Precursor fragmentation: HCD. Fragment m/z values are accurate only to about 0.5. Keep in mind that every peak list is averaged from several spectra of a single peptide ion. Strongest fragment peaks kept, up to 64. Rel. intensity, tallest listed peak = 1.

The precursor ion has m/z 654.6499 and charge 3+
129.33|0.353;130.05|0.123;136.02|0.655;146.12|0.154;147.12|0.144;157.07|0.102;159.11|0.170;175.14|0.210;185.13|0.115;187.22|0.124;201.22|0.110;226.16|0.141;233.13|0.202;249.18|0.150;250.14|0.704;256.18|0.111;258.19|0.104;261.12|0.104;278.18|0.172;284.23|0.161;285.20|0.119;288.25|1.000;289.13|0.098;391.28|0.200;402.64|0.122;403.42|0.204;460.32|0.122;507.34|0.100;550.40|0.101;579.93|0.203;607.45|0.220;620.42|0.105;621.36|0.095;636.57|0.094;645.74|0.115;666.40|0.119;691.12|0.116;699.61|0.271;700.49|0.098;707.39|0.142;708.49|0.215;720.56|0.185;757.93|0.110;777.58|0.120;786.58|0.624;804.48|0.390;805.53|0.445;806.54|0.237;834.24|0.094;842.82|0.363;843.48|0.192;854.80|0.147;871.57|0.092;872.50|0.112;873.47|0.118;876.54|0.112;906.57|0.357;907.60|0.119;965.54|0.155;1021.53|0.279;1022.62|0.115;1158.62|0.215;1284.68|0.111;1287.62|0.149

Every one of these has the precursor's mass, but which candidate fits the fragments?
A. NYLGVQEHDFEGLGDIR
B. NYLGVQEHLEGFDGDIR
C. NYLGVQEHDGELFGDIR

C
Matches (b and y ions) = 17 for A, 16 for B and 19 for C.

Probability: 99%
Explained peaks:
136.02: imm. Y
175.14: y1
250.14: a2
261.12: b2-NH3
278.18: b2
288.25: y2
391.28: b3
403.42: y3
460.32: y4
579.93: y10++
607.45: y5
708.49: y12++
720.56: y6
757.93: y13++
777.58: y14-H2O++
786.58: y14++
804.48: b7
842.82: y15++
906.57: y8
907.60: y8 isotope
1021.53: y9
1022.62: y9 isotope
1158.62: y10
1287.62: y11